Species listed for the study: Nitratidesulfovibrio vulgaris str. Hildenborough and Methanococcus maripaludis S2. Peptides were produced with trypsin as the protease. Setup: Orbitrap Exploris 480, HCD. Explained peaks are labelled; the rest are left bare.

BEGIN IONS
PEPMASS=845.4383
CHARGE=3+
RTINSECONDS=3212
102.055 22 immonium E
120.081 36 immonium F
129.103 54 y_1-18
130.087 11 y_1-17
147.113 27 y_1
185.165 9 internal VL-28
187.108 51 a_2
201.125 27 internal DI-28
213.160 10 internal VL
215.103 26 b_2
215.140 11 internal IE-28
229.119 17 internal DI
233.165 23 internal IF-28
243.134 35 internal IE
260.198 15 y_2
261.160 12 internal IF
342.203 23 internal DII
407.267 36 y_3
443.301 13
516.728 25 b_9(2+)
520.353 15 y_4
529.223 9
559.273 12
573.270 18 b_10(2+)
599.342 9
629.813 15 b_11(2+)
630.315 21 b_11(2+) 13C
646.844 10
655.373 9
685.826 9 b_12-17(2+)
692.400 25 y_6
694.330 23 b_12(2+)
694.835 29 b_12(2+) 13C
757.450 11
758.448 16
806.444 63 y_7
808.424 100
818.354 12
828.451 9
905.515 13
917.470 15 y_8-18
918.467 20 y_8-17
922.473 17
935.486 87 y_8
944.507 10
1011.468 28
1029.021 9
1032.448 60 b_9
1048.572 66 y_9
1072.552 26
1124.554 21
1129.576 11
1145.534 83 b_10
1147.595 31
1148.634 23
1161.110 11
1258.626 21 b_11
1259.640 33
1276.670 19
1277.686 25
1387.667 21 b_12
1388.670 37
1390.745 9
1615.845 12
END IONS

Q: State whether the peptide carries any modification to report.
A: None to report.

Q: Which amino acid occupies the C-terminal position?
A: Lysine (K).

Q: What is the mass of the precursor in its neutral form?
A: 2533.293 Da [(m/z − 1.00728) × 3].

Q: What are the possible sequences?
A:
* DVSEETQKDIIEVLENGDIFLK: 99%

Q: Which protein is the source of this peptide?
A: Type-2 serine--tRNA ligase (serS, O30520, Methanococcus maripaludis), residues 14 to 35.

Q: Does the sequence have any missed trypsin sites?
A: The sequence shows 1: after K8.

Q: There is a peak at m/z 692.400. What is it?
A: The peak at m/z 692.400 comes from y_6, that is, the last 6 residues (GDIFLK), charge 1+.

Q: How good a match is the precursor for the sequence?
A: The error is +5.2 ppm, given a calculated m/z of 845.4339.